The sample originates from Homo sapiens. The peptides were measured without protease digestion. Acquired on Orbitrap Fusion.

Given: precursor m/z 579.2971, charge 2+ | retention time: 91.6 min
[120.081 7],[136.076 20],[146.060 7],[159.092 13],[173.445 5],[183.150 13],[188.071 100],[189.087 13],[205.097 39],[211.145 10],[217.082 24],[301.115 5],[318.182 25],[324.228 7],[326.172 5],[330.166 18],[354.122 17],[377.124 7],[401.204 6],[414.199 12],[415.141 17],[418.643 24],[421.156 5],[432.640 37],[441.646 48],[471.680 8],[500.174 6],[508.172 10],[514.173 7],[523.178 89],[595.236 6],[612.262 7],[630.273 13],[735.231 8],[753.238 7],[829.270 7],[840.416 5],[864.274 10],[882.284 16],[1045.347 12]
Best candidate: SELANDPILW
Certainty: almost certain, 99%
Alternative assignments: none
Elemental formula: C53H80N12O17
Calculated monoisotopic mass: 1156.5764 Da
Explained intensity: 28%
Bonds covered: 6 of 9
Protein match: F-box only protein 11 (FBXO11, Q86XK2)
Protein positions: 187-196
Peak annotations:
immonium W	159.092
a_2	189.087
y_1	205.097
b_2	217.082
internal-AND	301.115
y_2	318.182
internal-PIL	324.228
internal-DPI	326.172
b_3	330.166
b_4	401.204
internal-LAND	414.199
b_6-H2O	612.262
b_6	630.273
b_8	840.416